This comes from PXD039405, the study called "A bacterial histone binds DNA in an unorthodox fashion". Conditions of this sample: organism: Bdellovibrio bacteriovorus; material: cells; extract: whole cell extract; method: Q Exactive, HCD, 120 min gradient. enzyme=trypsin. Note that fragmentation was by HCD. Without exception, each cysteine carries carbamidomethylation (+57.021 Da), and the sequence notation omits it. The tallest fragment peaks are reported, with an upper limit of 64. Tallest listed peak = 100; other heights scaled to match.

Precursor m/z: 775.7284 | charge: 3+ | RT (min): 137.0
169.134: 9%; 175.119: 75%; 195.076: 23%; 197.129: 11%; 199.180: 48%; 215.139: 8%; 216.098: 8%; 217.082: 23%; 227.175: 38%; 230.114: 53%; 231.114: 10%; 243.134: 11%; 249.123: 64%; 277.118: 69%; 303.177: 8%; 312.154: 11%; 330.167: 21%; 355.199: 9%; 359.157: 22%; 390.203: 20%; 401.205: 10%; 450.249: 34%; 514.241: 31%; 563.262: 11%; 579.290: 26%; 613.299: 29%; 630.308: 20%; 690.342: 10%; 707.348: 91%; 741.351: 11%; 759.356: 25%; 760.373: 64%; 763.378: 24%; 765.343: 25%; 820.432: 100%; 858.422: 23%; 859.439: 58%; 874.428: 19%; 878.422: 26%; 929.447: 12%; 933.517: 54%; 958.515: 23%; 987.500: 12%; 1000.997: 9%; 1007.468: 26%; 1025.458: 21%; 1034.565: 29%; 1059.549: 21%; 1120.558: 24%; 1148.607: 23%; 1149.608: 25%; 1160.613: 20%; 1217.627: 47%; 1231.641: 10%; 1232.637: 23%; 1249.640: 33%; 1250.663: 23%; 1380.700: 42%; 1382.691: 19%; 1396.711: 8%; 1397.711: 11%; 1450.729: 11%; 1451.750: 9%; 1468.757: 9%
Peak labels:
175.119	y(1) +R
303.177	y(2) +Q
450.249	y(3) +F
579.290	y(4) +E
707.348	y(5) +Q
820.432	y(6) +I
933.517	y(7) +L
1034.565	y(8) +T
1148.607	y(9) +N
230.114	b(2) +TQ
359.157	b(3) +E
630.308	b(6) +TGI
759.356	b(7) +E
858.422	b(8) +V
1231.641	y(10)-18
1232.637	y(10)-17
1450.729	y(12)-17
197.129	int(TL-18)
199.180	int(LI-28)
215.139	int(TL)
216.098	int(TN)
227.175	int(LI)
231.114	int(FT-18)
243.134	int(IE)
249.123	int(FT)
277.118	int(EF)
401.205	int(ETGI)
1149.608	y(9) isotope
Assignment: TQETGIEVAFTNTLIQEFQR - confident, 99%
Modifications: none; Elemental formula: C102H161N27O35; Calculated mass: 2324.1648 Da; Precursor error: -0.6 ppm; Intensity explained: 54%; Bonds covered: 14 of 19; Protein: Lipoprotein (B9G79_11490, A0A1Z3N9L9); Location: 48-67; Species: Bdellovibrio bacteriovorus; Order not fixed by the main ion series: T1-Q2, T4-I6, A9-T11